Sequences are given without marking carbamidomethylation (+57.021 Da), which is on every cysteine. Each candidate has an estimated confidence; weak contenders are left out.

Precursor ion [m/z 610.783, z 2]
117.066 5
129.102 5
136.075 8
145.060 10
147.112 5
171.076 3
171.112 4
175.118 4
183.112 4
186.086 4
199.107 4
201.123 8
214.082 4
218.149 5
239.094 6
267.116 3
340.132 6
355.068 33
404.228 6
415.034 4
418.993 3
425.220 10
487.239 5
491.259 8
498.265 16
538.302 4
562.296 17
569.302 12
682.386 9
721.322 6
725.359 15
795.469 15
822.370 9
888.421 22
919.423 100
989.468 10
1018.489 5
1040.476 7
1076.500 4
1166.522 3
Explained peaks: 147.112 [y1]; 218.149 [y2]; 404.228 [y3]; 491.259 [y4]; 562.296 [y5]; 725.359 [y6]; 888.421 [y7]; 989.468 [y8]; 1076.500 [y9]; 145.060 [b2]; 129.102 [y1-H2O]; 201.123 [y2-NH3]; 214.082 [b3-H2O]; 117.066 [a2]; 136.075 [immonium Y]
First choice: SGSTYYASWAK
Confidence in the match: near certain, 99%
PTMs: none; Chemical formula: C56H77N13O18; Theoretical neutral mass: 1219.5510 Da; Matched intensity: 32%; Cleavages seen: 9 of 10; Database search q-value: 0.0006; Observed mass: 1219.551 Da; Stretches of unproven order: S1-G2

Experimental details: This sample is of Homo sapiens origin. Cleavage enzyme: trypsin. Instrument used: Q Exactive. Multiply charged fragments may be listed at their singly charged m/z, since the data were charge-deconvoluted.